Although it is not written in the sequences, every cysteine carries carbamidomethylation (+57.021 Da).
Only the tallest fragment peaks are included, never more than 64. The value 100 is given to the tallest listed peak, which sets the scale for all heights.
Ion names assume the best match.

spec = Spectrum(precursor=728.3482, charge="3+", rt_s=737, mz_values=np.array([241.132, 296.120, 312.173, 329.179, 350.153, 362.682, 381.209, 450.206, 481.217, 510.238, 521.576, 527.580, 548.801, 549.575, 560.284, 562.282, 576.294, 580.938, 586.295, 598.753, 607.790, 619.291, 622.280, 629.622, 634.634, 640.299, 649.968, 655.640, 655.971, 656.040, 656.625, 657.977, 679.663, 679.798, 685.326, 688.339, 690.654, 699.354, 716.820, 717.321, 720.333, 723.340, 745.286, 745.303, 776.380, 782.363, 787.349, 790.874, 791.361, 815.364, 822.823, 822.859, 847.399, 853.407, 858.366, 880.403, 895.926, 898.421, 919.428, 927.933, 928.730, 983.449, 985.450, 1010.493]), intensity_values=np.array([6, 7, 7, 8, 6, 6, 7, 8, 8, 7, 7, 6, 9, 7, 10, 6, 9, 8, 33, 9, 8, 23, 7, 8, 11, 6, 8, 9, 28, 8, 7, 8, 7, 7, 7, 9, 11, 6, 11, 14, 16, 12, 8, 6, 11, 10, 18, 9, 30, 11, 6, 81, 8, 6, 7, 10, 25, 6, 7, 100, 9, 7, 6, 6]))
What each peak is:
| m/z | ion |
|---|---|
| 450.206 | y3 +QM[+15.9949]R |
| 787.349 | y6 +HAE |
| 716.820 | y11²⁺ |
| 822.859 | y13²⁺ +PD |
| 927.933 | y15²⁺ +PL |
| 690.654 | y17³⁺ +SQ |
| 329.179 | b3 +LSQ |
| 586.295 | y5-CH4SO |
| 895.926 | y15-CH4SO²⁺ |
| 919.428 | y15-NH3²⁺ |
| 983.449 | y16-NH3²⁺ |
| 560.284 | internal-PLPDH |
| 745.286 | internal-PDHHEE |
| 717.321 | y11²⁺ M+1 |
Candidate: LSQPLPDHHEELHAEQM[+15.9949]R - 90%
PTMs: oxidation on M17; Chemical formula: C92H143N29O31S; Mass error: +0.1 ppm; Share of listed intensity explained: 43%; Protein match: Nesprin-1 (Syne1, Q6ZWR6); Position in protein: 7699-7716; Species: Mus musculus

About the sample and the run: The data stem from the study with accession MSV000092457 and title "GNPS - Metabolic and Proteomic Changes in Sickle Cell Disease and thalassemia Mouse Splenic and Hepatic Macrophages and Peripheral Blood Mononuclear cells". Sample: Mus musculus. Sample details: material: spleen macrophages; health: beta-thalassemia; genotype: Hbbth3/+ (heterozygous beta1/beta2 globin deletion). Proteins were subjected to digestion with trypsin. Instrument = timsTOF Pro 2.